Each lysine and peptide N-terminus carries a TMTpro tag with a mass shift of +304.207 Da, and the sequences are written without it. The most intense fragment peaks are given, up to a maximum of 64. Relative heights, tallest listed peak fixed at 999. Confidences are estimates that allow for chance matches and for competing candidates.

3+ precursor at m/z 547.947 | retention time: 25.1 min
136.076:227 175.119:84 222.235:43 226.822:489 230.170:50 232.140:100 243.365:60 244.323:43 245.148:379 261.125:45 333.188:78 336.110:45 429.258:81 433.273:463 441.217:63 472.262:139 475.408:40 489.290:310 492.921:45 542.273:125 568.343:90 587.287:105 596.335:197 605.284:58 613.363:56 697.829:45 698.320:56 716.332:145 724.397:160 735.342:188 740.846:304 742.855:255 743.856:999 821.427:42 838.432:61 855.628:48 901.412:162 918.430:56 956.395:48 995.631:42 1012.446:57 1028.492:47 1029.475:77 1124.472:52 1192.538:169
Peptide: QYQNAEDTRGR (near certain)
Mods: only the fixed ones; Explained intensity: 49%; Bond coverage: 7 of 10; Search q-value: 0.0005; Measured neutral mass: 1640.819 Da; Order not fixed by the main ion series: A5-D7, T8-R9
Fragment matches: {"136.08": "imm Y", "175.12": "y1", "232.14": "y2", "245.15": "y4(2+)", "433.27": "b1", "472.26": "y4-NH3", "489.29": "y4", "542.27": "precursor-NH3(3+)", "568.34": "a2", "587.29": "y5-NH3", "596.34": "b2", "605.28": "y10(2+)", "716.33": "y6-NH3", "724.40": "b3", "838.43": "b4", "901.41": "y8-NH3", "918.43": "y8", "1028.49": "y9-H2O", "1029.48": "y9-NH3", "1192.54": "y10-NH3"}

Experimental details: The digestion used trypsin. Data were collected on Orbitrap Fusion Lumos.